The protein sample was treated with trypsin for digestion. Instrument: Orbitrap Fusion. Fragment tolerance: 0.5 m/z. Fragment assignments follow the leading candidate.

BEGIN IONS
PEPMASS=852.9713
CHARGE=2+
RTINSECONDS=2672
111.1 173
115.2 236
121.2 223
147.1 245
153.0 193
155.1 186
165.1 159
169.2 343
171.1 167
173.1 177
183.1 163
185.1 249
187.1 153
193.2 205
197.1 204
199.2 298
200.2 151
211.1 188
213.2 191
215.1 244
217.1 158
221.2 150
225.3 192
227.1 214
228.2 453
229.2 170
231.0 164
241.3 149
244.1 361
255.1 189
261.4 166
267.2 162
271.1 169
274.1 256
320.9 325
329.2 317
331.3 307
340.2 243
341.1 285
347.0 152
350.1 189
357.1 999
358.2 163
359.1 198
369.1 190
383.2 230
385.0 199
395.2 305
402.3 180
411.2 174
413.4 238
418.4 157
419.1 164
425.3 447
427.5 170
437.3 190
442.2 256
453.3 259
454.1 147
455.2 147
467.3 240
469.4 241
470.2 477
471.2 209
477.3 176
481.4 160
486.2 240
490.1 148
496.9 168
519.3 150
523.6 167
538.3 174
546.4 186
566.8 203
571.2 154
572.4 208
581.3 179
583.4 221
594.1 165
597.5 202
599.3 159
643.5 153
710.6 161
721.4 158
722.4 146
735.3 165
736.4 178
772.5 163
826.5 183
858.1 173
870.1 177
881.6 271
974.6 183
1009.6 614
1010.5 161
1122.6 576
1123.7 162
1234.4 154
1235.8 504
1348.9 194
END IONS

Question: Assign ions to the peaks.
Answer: y1 = 147.1, b2-NH3 = 211.1, b2 = 228.2, a3 = 329.2, y3 = 331.3, b3-NH3 = 340.2, b3 = 357.1, b3 13C = 358.2, b4-NH3 = 453.3, b4 = 470.2, b5 = 583.4, y6 = 721.4, y7 = 881.6, y8 = 1009.6, y8 13C = 1010.5, y9 = 1122.6, y9 13C = 1123.7, y10 = 1235.8, y11 = 1348.9

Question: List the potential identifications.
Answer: LNEILLQC(+57.02)YNLAIK, 99%

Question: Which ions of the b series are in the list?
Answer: b2, b3, b4 and b5.

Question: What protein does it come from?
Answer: Flagellar motor switch protein FliG (fliG, P57176), residues 51 to 64.

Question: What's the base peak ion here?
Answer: The peak at m/z 357.1 is the ion b3, which here means the first 3 residues (LNE), charge 1+.